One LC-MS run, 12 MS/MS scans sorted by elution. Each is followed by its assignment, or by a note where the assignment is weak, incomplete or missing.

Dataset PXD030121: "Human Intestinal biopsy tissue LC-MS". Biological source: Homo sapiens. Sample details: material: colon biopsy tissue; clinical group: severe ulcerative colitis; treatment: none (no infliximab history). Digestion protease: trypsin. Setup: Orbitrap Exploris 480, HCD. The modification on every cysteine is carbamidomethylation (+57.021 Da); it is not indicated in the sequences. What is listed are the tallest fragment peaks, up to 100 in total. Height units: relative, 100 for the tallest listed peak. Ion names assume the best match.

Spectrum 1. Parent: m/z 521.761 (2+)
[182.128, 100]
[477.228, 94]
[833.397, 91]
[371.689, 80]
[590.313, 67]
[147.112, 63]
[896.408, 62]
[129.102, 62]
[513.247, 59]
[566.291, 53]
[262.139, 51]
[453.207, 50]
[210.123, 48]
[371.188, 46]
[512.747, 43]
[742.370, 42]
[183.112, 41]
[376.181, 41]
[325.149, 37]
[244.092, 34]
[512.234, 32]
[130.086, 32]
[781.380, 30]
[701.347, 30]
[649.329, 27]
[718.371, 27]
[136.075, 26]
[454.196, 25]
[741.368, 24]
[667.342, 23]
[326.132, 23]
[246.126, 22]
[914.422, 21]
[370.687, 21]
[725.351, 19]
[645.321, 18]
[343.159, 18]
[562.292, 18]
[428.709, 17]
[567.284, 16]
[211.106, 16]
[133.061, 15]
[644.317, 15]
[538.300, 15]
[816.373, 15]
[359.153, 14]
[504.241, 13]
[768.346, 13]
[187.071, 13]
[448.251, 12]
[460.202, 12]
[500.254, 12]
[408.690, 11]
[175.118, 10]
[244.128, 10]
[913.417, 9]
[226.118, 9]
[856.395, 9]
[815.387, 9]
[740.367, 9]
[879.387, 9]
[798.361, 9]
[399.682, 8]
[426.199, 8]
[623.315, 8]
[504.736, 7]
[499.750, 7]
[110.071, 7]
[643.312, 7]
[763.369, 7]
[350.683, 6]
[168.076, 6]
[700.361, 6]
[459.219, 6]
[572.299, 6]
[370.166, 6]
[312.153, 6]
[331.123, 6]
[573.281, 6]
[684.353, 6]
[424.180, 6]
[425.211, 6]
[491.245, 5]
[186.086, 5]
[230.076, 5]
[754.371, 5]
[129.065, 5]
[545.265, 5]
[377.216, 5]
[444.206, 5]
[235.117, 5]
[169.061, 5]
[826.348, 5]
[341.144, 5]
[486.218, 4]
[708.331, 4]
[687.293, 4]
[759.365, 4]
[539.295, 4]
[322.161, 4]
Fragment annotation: y4 477.228, y5 590.313, y1 147.112, b8 896.408, y1-H2O 129.102, p-NH3 2+ 513.247, b5 566.291, y2 262.139, b4 453.207, b2-H2O 210.123, y3 376.181, b3 325.149, y1-NH3 130.086, b7 781.380, y6-NH3 701.347, b6-H2O 649.329, y6 718.371, b6 667.342, b2-NH3 211.106, a5 538.300, y3-NH3 359.153, y4-NH3 460.202, y2-H2O 244.128, y7 815.387, b8-NH3 879.387, y7-NH3 798.361, y7-NH3 2+ 399.682, b7-H2O 763.369, y6-H2O 2+ 350.683, y6-H2O 700.361, y4-H2O 459.219, y5-H2O 572.299, internal TND 331.123, y5-NH3 573.281, a4 425.211, internal ND 230.076, internal LTND 444.206
What it could be:
1) QVD[Dehydrated]QLTNDK (moderate, 65%)

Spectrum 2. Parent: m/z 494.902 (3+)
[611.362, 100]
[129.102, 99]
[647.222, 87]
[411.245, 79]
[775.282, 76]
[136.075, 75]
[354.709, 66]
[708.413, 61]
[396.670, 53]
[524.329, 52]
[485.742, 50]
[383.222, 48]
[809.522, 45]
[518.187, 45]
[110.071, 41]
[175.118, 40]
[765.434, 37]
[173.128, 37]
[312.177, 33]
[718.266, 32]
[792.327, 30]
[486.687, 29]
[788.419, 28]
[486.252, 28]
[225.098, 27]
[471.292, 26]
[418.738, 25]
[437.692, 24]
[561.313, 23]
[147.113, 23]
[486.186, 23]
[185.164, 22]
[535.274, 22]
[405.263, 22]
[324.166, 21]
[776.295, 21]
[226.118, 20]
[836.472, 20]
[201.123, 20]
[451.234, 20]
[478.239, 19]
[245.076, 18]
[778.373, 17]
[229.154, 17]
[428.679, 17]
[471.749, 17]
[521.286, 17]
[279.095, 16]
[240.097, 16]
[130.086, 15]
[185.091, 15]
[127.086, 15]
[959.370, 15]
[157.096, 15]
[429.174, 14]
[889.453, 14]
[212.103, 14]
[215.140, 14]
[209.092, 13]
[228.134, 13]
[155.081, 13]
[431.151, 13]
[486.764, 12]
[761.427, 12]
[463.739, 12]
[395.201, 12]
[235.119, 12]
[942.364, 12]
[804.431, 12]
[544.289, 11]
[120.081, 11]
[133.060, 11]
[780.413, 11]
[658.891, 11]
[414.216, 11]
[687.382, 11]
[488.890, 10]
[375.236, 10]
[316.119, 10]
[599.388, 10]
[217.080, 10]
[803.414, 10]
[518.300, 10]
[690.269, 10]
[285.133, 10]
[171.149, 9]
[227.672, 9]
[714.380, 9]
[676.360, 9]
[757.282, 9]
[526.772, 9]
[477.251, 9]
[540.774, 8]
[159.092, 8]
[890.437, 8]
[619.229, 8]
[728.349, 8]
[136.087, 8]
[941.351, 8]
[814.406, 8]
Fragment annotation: y5 611.362, b5 647.222, y3 411.245, b7 775.282, Imm-Y 136.075, y6 2+ 354.709, y6 708.413, y4 524.329, y7 2+ 383.222, b4 518.187, Imm-H 110.071, y1 175.118, y7 765.434, internal SI-CO 173.128, y2 312.177, b6 718.266, y8 2+ 418.738, internal AGP 226.118, y8 836.472, internal SI 201.123, internal DE 245.076, internal YD 279.095, b2 240.097, internal PS 185.091, internal GP-CO 127.086, b9 959.370, internal PS-CO 157.096, a2 212.103, internal GP 155.081, internal DE-CO 217.080, a6 690.269, b7-H2O 757.282, y10 2+ 540.774
What it could be:
1) QE[Dehydrated]YDEAGPSIVHR (moderate, 65%)
2) QEYD[Dehydrated]EAGPSIVHR (very weak, 10%)
3) QEYDE[Dehydrated]AGPSIVHR (very weak, 10%)

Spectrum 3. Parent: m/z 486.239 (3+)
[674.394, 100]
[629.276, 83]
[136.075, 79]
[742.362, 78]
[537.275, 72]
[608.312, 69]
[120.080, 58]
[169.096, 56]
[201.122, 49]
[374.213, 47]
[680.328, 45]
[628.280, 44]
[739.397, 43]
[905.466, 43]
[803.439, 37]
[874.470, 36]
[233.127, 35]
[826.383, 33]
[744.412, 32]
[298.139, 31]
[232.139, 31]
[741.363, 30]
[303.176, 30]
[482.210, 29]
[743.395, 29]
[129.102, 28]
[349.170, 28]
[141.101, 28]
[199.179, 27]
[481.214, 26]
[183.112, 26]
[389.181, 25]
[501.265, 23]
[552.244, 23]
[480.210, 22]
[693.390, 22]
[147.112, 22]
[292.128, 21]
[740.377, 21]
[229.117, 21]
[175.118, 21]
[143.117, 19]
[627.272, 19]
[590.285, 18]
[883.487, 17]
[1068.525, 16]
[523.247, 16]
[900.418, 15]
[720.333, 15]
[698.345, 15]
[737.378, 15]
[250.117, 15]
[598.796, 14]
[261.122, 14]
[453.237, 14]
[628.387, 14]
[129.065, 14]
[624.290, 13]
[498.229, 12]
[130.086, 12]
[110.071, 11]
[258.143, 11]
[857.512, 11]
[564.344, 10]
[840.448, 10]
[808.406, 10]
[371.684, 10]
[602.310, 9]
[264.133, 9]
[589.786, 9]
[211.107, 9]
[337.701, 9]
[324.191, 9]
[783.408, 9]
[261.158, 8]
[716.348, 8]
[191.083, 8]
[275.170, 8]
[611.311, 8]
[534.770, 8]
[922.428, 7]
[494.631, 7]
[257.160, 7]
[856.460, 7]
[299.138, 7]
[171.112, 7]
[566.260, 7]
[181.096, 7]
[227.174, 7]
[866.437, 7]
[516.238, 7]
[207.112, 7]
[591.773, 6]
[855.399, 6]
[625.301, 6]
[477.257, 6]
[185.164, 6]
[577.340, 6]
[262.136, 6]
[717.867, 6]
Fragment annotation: Imm-Y 136.075, y11 2+ 680.328, y8 905.466, a2 233.127, y1-H2O 129.102, b3 389.181, b4 552.244, y1 147.112, y10-NH3 2+ 590.285, y9 1068.525, y4 523.247, b6 720.333, y6 737.378, y10 2+ 598.796, b2 261.122, y8 2+ 453.237, y5 624.290, y1-NH3 130.086, y2-NH3 258.143, y7 808.406, y10-H2O 2+ 589.786, y2 275.170, y9 2+ 534.770, y2-H2O 257.160
What it could be:
1) PYQYPALTPEQK plus a sodium ion in place of a proton (+21.982 Da), site not determined (strong, 90%)

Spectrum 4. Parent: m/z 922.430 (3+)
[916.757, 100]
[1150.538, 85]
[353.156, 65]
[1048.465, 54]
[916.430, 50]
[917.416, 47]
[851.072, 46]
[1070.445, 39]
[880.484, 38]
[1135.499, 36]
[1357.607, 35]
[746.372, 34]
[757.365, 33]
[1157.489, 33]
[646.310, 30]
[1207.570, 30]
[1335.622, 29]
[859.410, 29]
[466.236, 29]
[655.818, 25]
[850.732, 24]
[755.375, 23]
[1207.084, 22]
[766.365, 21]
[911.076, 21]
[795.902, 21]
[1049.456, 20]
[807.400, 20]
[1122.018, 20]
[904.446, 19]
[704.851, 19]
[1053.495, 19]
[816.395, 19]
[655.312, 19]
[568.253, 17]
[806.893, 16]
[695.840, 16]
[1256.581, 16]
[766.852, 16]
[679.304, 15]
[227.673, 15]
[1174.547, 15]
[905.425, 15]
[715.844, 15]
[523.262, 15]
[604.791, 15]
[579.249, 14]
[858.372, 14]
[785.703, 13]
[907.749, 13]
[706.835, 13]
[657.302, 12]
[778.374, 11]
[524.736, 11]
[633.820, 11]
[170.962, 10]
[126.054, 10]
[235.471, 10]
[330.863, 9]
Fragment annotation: no ion series assigned
What it could be: unassigned

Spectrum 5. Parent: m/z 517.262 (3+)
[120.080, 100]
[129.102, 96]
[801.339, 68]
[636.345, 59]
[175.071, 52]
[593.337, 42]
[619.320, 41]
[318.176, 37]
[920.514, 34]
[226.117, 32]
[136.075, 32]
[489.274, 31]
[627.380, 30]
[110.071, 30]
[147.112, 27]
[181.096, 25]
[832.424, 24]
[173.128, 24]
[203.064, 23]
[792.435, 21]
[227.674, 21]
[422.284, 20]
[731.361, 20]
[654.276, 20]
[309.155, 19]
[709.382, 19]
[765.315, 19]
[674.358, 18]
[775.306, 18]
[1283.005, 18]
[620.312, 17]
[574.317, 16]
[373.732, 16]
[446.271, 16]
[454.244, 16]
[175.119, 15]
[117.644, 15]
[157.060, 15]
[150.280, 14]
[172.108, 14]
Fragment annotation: Imm-F 120.080, y1-H2O 129.102, b8 801.339, y5 636.345, a2 175.071, y5-NH3 619.320, y3 318.176, y4 489.274, Imm-H 110.071, y1 147.112, b2 203.064, b7 654.276, y12 2+ 674.358
What it could be:
1) DSTGHVGFIFK[Carbamyl]NGK (strong, 90%)
Modified residues: carbamylation on K11
Share of listed intensity explained: 51%

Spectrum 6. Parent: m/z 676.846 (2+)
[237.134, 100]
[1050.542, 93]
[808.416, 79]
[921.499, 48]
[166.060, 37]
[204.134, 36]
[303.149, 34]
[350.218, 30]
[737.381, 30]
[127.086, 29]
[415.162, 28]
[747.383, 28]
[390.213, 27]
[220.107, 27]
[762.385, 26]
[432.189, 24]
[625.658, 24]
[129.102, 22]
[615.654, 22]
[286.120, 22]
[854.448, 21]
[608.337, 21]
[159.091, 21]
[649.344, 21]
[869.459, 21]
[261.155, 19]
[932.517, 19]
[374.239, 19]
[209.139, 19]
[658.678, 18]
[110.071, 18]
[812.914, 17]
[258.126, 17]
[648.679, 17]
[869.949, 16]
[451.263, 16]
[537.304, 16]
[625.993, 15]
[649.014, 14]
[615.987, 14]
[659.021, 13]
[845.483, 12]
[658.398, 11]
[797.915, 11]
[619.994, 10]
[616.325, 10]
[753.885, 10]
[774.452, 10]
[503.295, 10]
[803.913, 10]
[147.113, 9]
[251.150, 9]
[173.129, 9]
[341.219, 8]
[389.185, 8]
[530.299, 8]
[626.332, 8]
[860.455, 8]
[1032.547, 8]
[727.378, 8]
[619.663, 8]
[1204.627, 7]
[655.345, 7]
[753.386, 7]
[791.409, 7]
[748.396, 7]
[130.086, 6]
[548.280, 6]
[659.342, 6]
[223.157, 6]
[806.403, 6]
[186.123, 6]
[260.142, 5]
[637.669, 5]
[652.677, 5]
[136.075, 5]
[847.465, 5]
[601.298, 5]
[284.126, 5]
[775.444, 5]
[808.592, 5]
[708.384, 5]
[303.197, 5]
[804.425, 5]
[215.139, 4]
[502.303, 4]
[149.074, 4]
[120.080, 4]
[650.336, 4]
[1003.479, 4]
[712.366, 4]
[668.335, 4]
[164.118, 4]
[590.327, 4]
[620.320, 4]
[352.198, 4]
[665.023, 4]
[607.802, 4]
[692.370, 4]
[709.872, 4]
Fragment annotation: y10 1050.542, y8 808.416, y9 921.499, y2 204.134, b2 303.149, y7 737.381, b3-NH3 415.162, b3 432.189, y1-H2O 129.102, b2-NH3 286.120, y6 608.337, y3 261.155, y4 374.239, y5 537.304, y1 147.113, y11-NH3 1204.627, y1-NH3 130.086, y2-H2O 186.123, Imm-Y 136.075, p-NH3 2+ 668.335
What it could be:
1) MK[Carbamyl]EIAEAYLGGK (strong, 90%)
Modified residues: carbamylation on K2
Share of listed intensity explained: 35%

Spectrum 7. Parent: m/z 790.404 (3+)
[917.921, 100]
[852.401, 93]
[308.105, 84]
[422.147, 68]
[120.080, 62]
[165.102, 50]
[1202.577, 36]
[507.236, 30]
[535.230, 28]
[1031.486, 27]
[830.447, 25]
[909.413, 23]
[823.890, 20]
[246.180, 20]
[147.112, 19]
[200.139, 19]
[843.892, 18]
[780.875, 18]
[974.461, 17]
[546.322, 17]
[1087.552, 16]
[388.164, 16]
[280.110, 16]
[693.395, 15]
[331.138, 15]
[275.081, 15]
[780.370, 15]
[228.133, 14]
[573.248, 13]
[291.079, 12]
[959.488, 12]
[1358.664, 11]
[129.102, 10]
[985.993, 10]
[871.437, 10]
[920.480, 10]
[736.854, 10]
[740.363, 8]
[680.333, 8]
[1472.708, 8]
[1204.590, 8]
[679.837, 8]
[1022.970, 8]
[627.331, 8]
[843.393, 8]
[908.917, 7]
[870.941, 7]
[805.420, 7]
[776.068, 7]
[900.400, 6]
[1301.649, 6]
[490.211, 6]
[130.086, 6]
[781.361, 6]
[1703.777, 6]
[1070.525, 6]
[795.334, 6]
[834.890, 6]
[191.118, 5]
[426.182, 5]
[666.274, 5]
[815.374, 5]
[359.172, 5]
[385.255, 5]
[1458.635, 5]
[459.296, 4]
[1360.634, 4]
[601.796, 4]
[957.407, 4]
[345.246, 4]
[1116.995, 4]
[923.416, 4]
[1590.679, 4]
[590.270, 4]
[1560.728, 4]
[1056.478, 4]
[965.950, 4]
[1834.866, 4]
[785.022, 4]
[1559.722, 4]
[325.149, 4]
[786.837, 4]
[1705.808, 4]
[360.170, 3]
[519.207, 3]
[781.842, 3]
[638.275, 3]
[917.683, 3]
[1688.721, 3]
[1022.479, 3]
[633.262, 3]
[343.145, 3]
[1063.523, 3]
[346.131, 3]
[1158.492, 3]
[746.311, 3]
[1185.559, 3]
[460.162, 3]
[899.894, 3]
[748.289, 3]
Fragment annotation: a3 200.139, b3 228.133, y18 2+ 985.993, b17 2+ 871.437, y17 2+ 920.480, y14-NH3 2+ 740.363, y12 2+ 627.331, y16 2+ 870.941, y15 2+ 805.420, b4-H2O 2+ 191.118, y3 385.255
What it could be:
1) AGVK[Carbamyl]MVMIQDGPQNTGADKPLR (weak, 40%)

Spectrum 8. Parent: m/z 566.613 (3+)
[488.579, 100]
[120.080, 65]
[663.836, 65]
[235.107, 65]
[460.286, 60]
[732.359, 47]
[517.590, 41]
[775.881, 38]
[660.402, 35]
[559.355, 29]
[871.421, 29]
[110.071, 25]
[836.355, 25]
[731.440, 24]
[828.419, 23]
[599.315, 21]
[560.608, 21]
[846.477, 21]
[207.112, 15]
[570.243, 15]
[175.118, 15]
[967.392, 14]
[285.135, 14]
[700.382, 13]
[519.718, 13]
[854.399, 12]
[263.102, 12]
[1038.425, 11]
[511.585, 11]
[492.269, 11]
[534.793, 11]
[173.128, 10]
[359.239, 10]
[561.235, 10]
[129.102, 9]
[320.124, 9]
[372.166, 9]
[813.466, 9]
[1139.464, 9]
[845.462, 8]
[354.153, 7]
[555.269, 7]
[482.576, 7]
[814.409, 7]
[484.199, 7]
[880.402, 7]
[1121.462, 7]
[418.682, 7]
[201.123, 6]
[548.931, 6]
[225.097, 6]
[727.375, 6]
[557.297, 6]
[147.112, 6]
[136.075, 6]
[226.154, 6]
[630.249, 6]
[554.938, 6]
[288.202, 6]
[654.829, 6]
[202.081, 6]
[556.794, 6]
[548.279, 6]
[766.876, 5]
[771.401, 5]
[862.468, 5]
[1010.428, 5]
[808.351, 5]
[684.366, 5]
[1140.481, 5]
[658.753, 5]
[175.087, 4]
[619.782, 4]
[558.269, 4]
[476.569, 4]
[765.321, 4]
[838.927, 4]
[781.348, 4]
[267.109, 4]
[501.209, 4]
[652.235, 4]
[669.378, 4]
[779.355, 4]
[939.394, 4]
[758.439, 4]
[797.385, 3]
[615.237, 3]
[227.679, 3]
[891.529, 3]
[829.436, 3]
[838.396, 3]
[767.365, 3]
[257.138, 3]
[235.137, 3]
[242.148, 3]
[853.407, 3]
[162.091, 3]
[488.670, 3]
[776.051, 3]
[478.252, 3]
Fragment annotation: y13 3+ 488.579, Imm-F 120.080, y12 2+ 663.836, b2 235.107, y4 460.286, y13 2+ 732.359, y14 3+ 517.590, y14 2+ 775.881, y6 660.402, y5 559.355, Imm-H 110.071, b7 836.355, y7 731.440, y11 2+ 599.315, p-H2O 3+ 560.608, a2 207.112, b10 2+ 570.243, y1 175.118, b8 967.392, b9 2+ 519.718, b9 1038.425, internal TV-CO 173.128, y3 359.239, b10-H2O 2+ 561.235, b3 372.166, b3-H2O 354.153, b8 2+ 484.199, b10-H2O 1121.462, b7 2+ 418.682, internal TV 201.123, internal SH 225.097, y2 288.202, y12-H2O 2+ 654.829, y14-H2O 2+ 766.876, a9 1010.428, b11 2+ 619.782, b6 765.321, internal HE 267.109, b4 501.209, b5 652.235, a8 939.394, y14-NH3 2+ 767.365
What it could be:
1) FSHEEIAMATVTALR plus a sodium ion in place of a proton (+21.982 Da), site not determined (strong, 90%)

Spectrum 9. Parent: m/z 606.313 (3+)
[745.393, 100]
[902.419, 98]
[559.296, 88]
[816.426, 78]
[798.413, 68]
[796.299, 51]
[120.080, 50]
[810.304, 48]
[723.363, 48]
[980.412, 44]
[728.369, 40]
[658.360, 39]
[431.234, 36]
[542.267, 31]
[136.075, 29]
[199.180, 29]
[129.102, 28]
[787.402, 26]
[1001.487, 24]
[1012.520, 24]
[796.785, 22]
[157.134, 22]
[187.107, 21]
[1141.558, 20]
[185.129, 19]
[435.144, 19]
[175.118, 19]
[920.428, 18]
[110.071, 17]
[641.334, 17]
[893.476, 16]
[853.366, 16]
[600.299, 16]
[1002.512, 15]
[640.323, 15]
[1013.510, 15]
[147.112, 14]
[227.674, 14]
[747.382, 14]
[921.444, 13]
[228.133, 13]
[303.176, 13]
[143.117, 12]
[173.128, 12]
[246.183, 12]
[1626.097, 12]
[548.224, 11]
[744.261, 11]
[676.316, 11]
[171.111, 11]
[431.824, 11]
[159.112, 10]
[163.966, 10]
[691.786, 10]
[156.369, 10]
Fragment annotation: y6 745.393, b9 902.419, y4 559.296, y7 816.426, y7-H2O 798.413, Imm-F 120.080, y6-NH3 728.369, y5 658.360, y3 431.234, y4-NH3 542.267, b8-H2O 787.402, b10 1001.487, y9 1012.520, a2 157.134, internal SV 187.107, b12-H2O 1141.558, b2 185.129, y1 175.118, y5-NH3 641.334, p-H2O 3+ 600.299, b7-H2O 640.323, internal VQ 228.133, y2 303.176, internal VA-CO 143.117, internal VA 171.111, internal SV-CO 159.112
What it could be:
1) IATSLDGFD[Dehydrated]VASVQQQR (very weak, 30%)
2) IAT[Dehydrated]SLDGFDVASVQQQR (very weak, 20%)
3) IATSLD[Dehydrated]GFDVASVQQQR (very weak, 20%)
4) IATS[Dehydrated]LDGFDVASVQQQR (very weak, 15%)

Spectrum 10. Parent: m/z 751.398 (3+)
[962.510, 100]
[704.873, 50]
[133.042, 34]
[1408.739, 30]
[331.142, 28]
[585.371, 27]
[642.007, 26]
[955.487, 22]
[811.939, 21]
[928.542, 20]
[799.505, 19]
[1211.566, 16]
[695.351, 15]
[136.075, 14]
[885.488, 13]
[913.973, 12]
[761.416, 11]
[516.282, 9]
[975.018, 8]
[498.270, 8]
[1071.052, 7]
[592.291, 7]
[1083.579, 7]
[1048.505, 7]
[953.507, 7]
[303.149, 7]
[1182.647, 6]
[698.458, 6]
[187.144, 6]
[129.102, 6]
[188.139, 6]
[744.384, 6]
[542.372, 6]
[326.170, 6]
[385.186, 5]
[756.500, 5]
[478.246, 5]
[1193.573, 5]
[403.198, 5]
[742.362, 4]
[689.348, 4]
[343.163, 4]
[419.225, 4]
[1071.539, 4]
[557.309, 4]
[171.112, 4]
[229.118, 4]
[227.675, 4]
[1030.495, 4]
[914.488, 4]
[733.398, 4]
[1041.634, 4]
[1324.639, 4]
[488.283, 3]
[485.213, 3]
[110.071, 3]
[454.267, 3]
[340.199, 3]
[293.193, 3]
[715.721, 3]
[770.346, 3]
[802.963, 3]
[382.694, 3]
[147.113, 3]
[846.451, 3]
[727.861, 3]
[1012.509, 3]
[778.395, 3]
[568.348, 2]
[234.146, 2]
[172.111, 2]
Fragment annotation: y5 585.371, y8 928.542, y7 799.505, b11 1211.566, Imm-Y 136.075, b10 1048.505, y6 698.458, y1-H2O 129.102, b11-H2O 1193.573, b3 343.163, b2 229.118, b10-H2O 1030.495, y9 1041.634, b12 1324.639, Imm-H 110.071, internal PK[Carbamyl]A 340.199, y5 2+ 293.193, y1 147.113, y5-NH3 568.348
What it could be:
1) LDNVPHTPSSYIETLPK[Carbamyl]AVK (weak, 40%)

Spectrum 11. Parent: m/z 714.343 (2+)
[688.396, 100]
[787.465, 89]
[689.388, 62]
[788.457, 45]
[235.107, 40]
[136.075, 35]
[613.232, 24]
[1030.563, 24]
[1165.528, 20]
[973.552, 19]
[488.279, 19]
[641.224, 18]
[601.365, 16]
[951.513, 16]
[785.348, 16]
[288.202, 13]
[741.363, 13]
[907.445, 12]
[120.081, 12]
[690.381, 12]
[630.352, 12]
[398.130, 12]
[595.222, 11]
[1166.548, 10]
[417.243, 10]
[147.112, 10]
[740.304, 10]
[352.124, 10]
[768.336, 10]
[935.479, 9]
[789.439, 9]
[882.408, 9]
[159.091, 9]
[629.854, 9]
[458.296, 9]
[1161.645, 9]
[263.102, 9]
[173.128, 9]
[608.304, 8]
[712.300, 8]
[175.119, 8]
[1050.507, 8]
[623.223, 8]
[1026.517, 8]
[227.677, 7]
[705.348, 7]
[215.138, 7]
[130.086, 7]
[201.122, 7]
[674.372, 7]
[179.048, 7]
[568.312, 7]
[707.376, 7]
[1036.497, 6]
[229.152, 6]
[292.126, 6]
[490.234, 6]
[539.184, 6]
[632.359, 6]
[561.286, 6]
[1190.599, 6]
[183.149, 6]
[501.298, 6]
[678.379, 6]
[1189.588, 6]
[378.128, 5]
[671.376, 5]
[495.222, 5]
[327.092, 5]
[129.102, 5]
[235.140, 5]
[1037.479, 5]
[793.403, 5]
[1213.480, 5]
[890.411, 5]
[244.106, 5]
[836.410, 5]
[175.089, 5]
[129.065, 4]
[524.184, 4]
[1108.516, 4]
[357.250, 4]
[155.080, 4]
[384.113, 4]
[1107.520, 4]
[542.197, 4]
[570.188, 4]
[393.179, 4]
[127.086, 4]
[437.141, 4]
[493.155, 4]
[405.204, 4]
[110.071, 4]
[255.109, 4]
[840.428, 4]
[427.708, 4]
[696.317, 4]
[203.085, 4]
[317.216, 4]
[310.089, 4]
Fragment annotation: y6 688.396, y7 787.465, a7 613.232, y9 1030.563, y8 973.552, y4 488.279, b7 641.224, y5 601.365, y2 288.202, b5 398.130, y3 417.243, b8 740.304, Imm-W 159.091, a8 712.300, y1 175.119, b7-H2O 623.223, p-H2O 2+ 705.348, y6-NH3 671.376, internal GD[Dehydrated]GD 327.092, b2 129.065, b6-H2O 437.141
What it could be:
1) AGD[Dehydrated]GDGWVSLAELR (weak, 45%)
2) AGDGD[Dehydrated]GWVSLAELR (weak, 40%)

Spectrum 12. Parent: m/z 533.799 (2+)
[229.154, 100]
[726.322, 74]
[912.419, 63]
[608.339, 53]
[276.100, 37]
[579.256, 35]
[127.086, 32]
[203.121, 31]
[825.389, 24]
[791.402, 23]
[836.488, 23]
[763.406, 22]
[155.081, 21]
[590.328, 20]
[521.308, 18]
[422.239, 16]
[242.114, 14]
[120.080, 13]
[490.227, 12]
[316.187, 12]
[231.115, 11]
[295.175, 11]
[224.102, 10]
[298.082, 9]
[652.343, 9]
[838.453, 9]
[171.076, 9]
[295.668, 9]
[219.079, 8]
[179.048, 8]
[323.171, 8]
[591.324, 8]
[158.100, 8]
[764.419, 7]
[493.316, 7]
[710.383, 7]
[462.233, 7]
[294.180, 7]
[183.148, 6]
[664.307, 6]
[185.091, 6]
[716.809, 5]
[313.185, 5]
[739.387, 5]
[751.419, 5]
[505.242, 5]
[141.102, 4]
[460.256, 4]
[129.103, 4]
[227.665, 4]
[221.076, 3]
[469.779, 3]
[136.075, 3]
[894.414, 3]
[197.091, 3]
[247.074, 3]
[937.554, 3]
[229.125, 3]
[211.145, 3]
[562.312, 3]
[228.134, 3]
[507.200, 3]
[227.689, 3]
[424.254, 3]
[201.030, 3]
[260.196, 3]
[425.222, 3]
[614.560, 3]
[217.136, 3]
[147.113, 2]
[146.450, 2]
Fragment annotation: y2 229.154, internal PPVQVS 608.339, a2 203.121, y8 836.488, internal PPVQV 521.308, internal PPVQ 422.239, y3 316.187, b2 231.115, b6 652.343, b8 838.453, internal VPP 294.180, b7 751.419, y2-H2O 211.145, internal PVQV 424.254, b4 425.222
What it could be:
1) MVPPVQVSPL (very strong, 98%)
Modified residues: none
Share of listed intensity explained: 33%
Specificity: one end was not made by the enzyme